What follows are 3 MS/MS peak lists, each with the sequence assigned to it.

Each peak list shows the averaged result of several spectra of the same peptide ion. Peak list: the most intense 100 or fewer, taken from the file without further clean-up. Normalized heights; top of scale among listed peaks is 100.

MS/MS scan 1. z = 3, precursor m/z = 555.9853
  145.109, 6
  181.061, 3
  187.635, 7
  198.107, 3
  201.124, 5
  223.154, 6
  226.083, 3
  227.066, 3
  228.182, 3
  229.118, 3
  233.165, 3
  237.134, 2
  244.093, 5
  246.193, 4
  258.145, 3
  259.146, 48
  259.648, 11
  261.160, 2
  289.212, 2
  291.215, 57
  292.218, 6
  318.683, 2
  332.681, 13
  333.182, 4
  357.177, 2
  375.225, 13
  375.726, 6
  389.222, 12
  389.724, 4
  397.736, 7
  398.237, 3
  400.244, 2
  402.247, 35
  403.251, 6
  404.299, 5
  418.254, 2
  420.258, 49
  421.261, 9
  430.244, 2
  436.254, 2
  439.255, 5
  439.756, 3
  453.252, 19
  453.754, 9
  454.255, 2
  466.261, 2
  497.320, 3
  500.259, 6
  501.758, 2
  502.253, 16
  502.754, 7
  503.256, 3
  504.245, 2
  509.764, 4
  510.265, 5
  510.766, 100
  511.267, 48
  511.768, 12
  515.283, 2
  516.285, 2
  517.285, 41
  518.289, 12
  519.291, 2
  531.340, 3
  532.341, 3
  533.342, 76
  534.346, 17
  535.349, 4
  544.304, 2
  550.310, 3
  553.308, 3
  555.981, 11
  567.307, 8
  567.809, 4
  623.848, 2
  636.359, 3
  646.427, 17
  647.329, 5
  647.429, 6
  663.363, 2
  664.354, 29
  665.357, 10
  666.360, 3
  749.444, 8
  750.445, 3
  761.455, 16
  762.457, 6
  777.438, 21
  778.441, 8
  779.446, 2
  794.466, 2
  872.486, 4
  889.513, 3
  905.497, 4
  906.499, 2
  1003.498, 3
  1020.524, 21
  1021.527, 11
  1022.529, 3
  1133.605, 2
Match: [iTRAQ4plex]-RTDFLQDILEK[iTRAQ4plex] (prob. 0.99)
PTMs: an iTRAQ 4-plex tag on the N-terminus and an iTRAQ 4-plex tag on K11 | Share of listed intensity explained: 88% | Residues whose order the peaks leave open: R1-D3
Marked peaks:
cleaved tag	145.109
int. DI-CO	201.124
int. DI	229.118
int. FL-CO	233.165
int. QD	244.093
b_3++	259.146
b_3++ isotope	259.648
int. FL	261.160
y_1	291.215
y_1 isotope	292.218
b_4++	332.681
b_4++ isotope	333.182
int. LQD	357.177
b_5++	389.222
b_5++ isotope	389.724
y_2-H2O	402.247
y_2-H2O isotope	403.251
y_2	420.258
y_2 isotope	421.261
y_6-H2O++	436.254
b_6++	453.252
b_6++ isotope	453.754
b_6++ 2nd isotope	454.255
b_3-NH3	500.259
b_7-H2O++	501.758
b_7-NH3++	502.253
b_7-NH3++ isotope	502.754
b_7-NH3++ 2nd isotope	503.256
int. DFLQ	504.245
b_7++	510.766
b_7++ isotope	511.267
b_7++ 2nd isotope	511.768
b_3	517.285
b_3 isotope	518.289
b_3 2nd isotope	519.291
y_3	533.342
y_3 isotope	534.346
y_3 2nd isotope	535.349
precursor-NH3+++	550.310
precursor+++	555.981
b_8++	567.307
b_8++ isotope	567.809
b_9++	623.848
a_4	636.359
y_4	646.427
b_4-NH3	647.329
y_4 isotope	647.429
b_4	664.354
b_4 isotope	665.357
b_4 2nd isotope	666.360
a_5	749.444
a_5 isotope	750.445
y_5	761.455
y_5 isotope	762.457
b_5	777.438
b_5 isotope	778.441
b_5 2nd isotope	779.446
y_6-NH3	872.486
y_6	889.513
b_6	905.497
b_6 isotope	906.499
b_7-NH3	1003.498
b_7	1020.524
b_7 isotope	1021.527
b_7 2nd isotope	1022.529
b_8	1133.605

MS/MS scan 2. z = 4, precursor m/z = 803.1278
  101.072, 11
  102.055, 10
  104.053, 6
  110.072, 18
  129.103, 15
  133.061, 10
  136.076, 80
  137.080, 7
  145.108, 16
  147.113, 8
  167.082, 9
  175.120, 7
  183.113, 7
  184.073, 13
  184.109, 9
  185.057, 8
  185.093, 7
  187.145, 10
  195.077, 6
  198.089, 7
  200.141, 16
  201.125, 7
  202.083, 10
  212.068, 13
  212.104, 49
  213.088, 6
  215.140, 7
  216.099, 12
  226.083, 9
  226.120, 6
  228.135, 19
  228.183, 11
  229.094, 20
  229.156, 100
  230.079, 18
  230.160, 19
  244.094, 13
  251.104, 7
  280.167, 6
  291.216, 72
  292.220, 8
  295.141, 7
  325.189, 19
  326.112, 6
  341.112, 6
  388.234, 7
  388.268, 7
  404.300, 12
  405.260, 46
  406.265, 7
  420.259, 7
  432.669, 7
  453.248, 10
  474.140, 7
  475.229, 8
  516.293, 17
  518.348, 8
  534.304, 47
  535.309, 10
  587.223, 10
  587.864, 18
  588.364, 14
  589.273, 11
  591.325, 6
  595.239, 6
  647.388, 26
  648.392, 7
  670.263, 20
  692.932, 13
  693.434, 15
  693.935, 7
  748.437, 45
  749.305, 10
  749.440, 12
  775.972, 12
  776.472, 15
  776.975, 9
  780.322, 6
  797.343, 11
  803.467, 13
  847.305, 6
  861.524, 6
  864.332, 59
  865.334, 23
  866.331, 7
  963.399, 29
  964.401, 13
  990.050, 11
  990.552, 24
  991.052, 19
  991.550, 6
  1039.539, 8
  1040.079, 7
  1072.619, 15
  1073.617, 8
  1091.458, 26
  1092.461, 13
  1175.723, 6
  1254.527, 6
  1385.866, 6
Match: [iTRAQ4plex]-TDNNC[Carbamidomethyl]DVQYSPNLQNDDPNITIENK[iTRAQ4plex] (prob. 0.99)
PTMs: an iTRAQ 4-plex tag on the N-terminus, carbamidomethylation on C5 and an iTRAQ 4-plex tag on K25 | Share of listed intensity explained: 46% | Residues whose order the peaks leave open: T1-N3, S10-D17, P18-N19
Marked peaks:
immonium Q	101.072
immonium E	102.055
immonium Y	136.076
immonium Y isotope	137.080
cleaved tag	145.108
y_1	291.216
y_1 isotope	292.220
int. PNL	325.189
y_2-NH3	388.234
y_2	405.260
y_2 isotope	406.265
int. PNLQ	453.248
b_3	475.229
y_3-H2O	516.293
y_3	534.304
y_3 isotope	535.309
b_4	589.273
y_4	647.388
y_4 isotope	648.392
y_5	748.437
b_5	749.305
y_5 isotope	749.440
b_6-NH3	847.305
y_6	861.524
b_6	864.332
b_6 isotope	865.334
b_6 2nd isotope	866.331
b_7	963.399
b_7 isotope	964.401
y_8	1072.619
y_8 isotope	1073.617
b_8	1091.458
b_8 isotope	1092.461
b_9	1254.527

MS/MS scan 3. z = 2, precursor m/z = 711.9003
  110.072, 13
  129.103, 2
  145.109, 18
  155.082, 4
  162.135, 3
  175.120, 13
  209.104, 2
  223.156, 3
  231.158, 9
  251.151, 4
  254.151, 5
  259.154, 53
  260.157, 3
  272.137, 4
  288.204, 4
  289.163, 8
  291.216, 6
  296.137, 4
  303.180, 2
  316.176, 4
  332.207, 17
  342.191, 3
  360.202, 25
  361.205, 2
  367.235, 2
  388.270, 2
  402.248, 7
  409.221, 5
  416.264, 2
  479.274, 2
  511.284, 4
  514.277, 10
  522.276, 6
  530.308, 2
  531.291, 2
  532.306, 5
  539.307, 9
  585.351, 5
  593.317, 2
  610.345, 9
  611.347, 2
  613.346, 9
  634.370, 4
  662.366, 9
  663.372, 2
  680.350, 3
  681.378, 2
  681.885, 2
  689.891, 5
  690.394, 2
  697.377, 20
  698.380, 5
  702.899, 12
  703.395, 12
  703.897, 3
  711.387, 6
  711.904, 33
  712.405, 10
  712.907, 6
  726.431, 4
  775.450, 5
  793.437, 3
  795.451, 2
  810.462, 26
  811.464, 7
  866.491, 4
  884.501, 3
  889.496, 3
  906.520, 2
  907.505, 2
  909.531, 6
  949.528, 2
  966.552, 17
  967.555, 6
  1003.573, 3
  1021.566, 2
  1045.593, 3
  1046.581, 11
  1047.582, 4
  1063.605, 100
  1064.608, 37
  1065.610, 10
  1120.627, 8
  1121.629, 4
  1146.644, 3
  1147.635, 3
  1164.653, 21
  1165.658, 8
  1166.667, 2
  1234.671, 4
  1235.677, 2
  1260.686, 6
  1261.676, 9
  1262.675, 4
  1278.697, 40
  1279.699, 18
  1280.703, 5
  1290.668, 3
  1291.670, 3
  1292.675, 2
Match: [iTRAQ4plex]-NTPGVLSAHINR (prob. 0.99)
PTMs: an iTRAQ 4-plex tag on the N-terminus | Share of listed intensity explained: 78% | Protein: Multidrug resistance protein 1 (PF3D7_0523000, Q7K6A5) | Residues whose order the peaks leave open: none
Marked peaks:
immonium H	110.072
cleaved tag	145.109
int. PG	155.082
y_1	175.120
int. AH	209.104
int. HI-CO	223.156
a_1	231.158
int. HI	251.151
int. PGV	254.151
b_1	259.154
b_1 isotope	260.157
y_2-NH3	272.137
y_2	289.163
int. SAH	296.137
a_2	332.207
b_2-H2O	342.191
b_2	360.202
b_2 isotope	361.205
int. PGVL	367.235
y_3	402.248
int. LSAH	409.221
b_9++	511.284
b_4	514.277
y_4-NH3	522.276
y_10++	532.306
y_4	539.307
a_5	585.351
y_5-NH3	593.317
y_5	610.345
y_5 isotope	611.347
b_5	613.346
y_6-NH3	680.350
y_6	697.377
y_6 isotope	698.380
precursor-H2O++	702.899
precursor-H2O++ isotope	703.395
precursor-H2O++ 2nd isotope	703.897
precursor++	711.904
precursor++ isotope	712.405
precursor++ 2nd isotope	712.907
b_6	726.431
y_7-NH3	793.437
b_7-H2O	795.451
y_7	810.462
y_7 isotope	811.464
b_8-H2O	866.491
b_8	884.501
y_8	909.531
y_9-NH3	949.528
y_9	966.552
y_9 isotope	967.555
b_9	1021.566
y_10-H2O	1045.593
y_10-NH3	1046.581
y_10-NH3 isotope	1047.582
y_10	1063.605
y_10 isotope	1064.608
y_10 2nd isotope	1065.610
y_11-H2O	1146.644
y_11-NH3	1147.635
y_11	1164.653
y_11 isotope	1165.658
y_11 2nd isotope	1166.667

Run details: Species sampled: Plasmodium falciparum. Which fragmentation method? HCD.